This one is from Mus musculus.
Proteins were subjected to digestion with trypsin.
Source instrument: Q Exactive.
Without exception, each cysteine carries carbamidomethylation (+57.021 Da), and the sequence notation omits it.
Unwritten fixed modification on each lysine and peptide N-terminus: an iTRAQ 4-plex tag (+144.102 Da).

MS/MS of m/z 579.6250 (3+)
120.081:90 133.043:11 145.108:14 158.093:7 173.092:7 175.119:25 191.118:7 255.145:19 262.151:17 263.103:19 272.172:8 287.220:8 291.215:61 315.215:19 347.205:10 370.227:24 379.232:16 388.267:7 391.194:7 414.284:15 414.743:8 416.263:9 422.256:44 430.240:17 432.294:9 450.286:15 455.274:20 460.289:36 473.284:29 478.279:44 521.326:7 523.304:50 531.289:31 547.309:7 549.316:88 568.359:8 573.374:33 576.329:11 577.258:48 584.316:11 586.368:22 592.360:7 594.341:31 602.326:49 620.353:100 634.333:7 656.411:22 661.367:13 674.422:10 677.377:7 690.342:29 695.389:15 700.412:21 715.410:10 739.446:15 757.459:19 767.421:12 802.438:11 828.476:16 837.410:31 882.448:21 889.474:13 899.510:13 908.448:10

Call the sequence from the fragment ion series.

From precursor m/z 579.6250 and charge 3+, the neutral mass comes to 1735.853 Da.

y ladder (C-terminus first), start = water + proton (19.018):
y1 291.215: +272.197 = K(+144.10)
y2 422.256: +131.041 = M
y3 523.304: +101.048 = T
y4 594.341: +71.037 = A
y5 695.389: +101.048 = T
The whole peptide (MH+) lies 1041.47 above the last y ion, matching an open gap

b series (read from the N-terminus; start 1.007, a proton):
b2 315.215: +314.208 = possibly A + V, or G + L/I, after taking off the terminal +144.10 (order not shown)
b3 478.279: +163.064 = Y
b4 549.316: +71.037 = A
b5 620.353: +71.037 = A
b6 767.421: +147.068 = F
b7 882.448: +115.027 = D

Given the precursor mass, the b ion at 882.448 and the y ion at 695.389 break bonds that are 160.03 apart: C(+57.02)

These singly charged ions give only part of the sequence: <gap 314.208>YAAFDCTATMK.

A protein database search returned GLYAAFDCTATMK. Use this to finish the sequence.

314.208 Da is [iTRAQ4plex]-GL, whose residues add up to 314.208.
Whole peptide: calculated 1735.852 Da, measured 1735.853.

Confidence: 99%
Assigned peaks:
imm. F	120.08
imm. C(cam)	133.04
intact tag	145.11
int. TA	173.09
int. FD	263.10
a(2)	287.22
y(1)	291.22
b(2)	315.22
y(2)	422.26
a(3)	450.29
b(3)	478.28
y(3)	523.30
b(4)	549.32
y(4)-H2O	576.33
a(5)	592.36
y(4)	594.34
b(5)	620.35
y(5)-H2O	677.38
y(5)	695.39
b(6)	767.42
y(6)-H2O	837.41
b(7)	882.45